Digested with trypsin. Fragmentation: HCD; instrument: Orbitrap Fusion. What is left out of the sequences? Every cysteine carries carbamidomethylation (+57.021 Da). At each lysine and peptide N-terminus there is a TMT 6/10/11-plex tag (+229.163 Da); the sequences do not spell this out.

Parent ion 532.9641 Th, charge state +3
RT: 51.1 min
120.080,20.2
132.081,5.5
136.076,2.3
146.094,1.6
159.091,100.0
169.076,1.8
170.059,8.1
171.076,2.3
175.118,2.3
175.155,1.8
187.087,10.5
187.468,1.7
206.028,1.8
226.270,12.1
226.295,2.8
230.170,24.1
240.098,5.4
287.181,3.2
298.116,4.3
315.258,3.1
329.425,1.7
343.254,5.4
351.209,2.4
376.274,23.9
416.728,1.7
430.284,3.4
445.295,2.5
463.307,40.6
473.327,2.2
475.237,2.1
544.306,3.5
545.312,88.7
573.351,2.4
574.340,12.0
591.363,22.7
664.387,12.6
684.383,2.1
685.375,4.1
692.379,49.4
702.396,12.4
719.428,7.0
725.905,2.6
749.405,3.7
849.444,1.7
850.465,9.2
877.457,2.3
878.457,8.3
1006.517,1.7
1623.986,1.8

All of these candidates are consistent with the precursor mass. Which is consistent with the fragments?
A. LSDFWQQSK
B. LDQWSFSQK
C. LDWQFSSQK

(A)

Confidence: 99%
Fragment annotation: 120.080 = Imm-F; 159.091 = Imm-W; 230.170 = tag ion; 287.181 = y3-H2O²⁺; 315.258 = a1; 343.254 = b1; 351.209 = y4-H2O²⁺; 376.274 = y1; 430.284 = b2; 445.295 = y2-H2O; 463.307 = y2; 545.312 = b3; 573.351 = y3-H2O; 574.340 = y3-NH3; 591.363 = y3; 664.387 = a4; 692.379 = b4; 702.396 = y4-NH3; 719.428 = y4; 850.465 = a5; 878.457 = b5; 1006.517 = b6